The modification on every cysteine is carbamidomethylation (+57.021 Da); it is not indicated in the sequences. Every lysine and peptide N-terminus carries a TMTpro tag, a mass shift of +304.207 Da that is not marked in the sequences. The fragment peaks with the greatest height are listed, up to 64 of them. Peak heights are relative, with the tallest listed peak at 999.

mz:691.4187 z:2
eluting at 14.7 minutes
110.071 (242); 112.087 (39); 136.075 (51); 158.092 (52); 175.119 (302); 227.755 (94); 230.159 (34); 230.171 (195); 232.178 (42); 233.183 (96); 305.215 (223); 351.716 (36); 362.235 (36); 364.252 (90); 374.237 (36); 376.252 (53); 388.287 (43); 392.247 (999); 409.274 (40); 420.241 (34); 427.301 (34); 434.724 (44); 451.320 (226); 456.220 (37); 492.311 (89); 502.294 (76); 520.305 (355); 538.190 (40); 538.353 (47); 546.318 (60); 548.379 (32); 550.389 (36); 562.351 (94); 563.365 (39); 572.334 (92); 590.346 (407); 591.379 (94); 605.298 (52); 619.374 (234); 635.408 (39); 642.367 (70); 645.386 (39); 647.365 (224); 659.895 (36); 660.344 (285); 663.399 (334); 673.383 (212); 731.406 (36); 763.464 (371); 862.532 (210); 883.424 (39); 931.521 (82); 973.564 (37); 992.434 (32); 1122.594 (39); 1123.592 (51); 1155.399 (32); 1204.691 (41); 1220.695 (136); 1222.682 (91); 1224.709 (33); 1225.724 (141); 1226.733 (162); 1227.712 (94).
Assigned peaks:
y1 +K: 451.320
y2 +S: 538.353
y3 +P: 635.408
y4 +Q: 763.464
y5 +V: 862.532
b1 +S: 392.247
b2 +Q: 520.305
b3 +V: 619.374
b6 +QPS: 931.521
y6-NH3: 973.564
b2-H2O: 502.294
a1: 364.252
a2: 492.311
a3: 591.379
whole tag: 305.215
Likeliest peptide: SQVQPSK
Probability: 70%
Next best: -
Precursor neutral mass: 1380.823 Da

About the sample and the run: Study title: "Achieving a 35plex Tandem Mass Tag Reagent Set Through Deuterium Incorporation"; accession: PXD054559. The analysed material came from Homo sapiens. Recorded for this sample: material: cells. enzyme=trypsin. Fragmentation by HCD.